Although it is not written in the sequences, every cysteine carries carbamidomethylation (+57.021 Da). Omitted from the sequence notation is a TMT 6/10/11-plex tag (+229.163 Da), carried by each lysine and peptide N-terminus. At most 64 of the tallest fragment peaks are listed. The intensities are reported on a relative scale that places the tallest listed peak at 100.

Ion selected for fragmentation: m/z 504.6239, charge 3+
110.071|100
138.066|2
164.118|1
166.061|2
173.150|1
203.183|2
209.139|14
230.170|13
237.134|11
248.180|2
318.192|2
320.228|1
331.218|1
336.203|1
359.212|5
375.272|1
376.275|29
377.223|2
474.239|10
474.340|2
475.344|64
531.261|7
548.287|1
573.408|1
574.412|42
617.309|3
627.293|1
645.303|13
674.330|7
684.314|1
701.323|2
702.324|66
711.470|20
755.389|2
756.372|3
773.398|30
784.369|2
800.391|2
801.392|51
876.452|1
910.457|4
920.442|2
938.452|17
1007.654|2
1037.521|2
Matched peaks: 376.275: y1+, 475.344: y2+, 574.412: y3+, 711.470: y4+, 359.212: b1+, 474.239: b2+, 531.261: b3+, 645.303: b4+, 702.324: b5+, 801.392: b6+, 938.452: b7+, 1037.521: b8+, 627.293: b4-H2O+, 684.314: b5-H2O+, 784.369: b6-NH3+, 920.442: b7-H2O+, 331.218: a1+, 617.309: a4+, 674.330: a5+, 773.398: a6+, 910.457: a7+, 209.139: int. VH-CO, 237.134: int. VH, 336.203: int. VHV, 110.071: H immonium, 230.170: tag ion
Hits: {"EDGNGVHVVK": "very strong, 99%"}
Formula: C60[13C]8H112N16[15N]2O20
Precursor mass error: -0.7 ppm
Matched intensity: 94%
Neutral mass: 1510.850 Da

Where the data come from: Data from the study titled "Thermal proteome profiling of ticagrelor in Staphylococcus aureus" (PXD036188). Organism(s): Staphylococcus aureus. Cells or lysate treated with ticagrelor doses, heated across a temperature range; soluble protein collected, processed by modified SP3, trypsin-digested, TMT-labelled, analysed by shotgun LC-MS/MS on a Q Exactive Orbitrap. Sample conditions: tmt mix: ticagrelor doses and temperatures (2D thermal proteome profiling). Proteins were subjected to digestion with trypsin. The mass spectrometer was Q Exactive.